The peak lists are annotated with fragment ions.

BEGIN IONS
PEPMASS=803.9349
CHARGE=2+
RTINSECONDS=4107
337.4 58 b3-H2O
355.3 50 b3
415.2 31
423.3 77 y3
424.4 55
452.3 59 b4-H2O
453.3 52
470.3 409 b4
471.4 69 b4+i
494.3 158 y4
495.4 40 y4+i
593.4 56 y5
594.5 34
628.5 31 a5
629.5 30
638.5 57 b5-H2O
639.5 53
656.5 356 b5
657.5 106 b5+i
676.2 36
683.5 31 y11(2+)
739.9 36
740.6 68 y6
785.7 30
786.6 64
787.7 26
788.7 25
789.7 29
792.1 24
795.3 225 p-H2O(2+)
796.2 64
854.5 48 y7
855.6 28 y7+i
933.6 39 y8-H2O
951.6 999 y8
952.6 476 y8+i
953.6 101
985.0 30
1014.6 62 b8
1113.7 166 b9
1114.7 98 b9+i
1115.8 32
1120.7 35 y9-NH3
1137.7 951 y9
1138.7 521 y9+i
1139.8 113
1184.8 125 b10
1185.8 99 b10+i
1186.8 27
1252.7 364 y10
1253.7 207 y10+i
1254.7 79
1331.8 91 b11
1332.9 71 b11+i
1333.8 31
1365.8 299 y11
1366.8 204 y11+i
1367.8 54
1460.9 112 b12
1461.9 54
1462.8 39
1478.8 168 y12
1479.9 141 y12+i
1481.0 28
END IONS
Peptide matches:
- KLIDWPNFVAFEK [secure, 99%]
Chemical formula: C79H115N17O19 | Calculated monoisotopic mass: 1605.8555 Da | Matched intensity: 86% | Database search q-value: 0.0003

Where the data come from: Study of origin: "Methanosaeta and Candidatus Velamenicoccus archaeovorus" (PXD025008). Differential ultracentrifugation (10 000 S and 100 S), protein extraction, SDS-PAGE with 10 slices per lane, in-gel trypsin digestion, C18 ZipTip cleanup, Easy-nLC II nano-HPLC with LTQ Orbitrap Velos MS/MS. Conditions of this sample: run type: fraction series; organism: Methanosaeta and Candidatus Velamenicoccus archaeovorus (enrichment culture); material: cells; medium: methanogenic medium with limonene as carbon source; fraction: gel slice 10. Enzymatic digestion was performed using trypsin. Note that the data were acquired on LTQ Orbitrap Velos with CID fragmentation. Expect fragment mass errors of up to 0.5 m/z.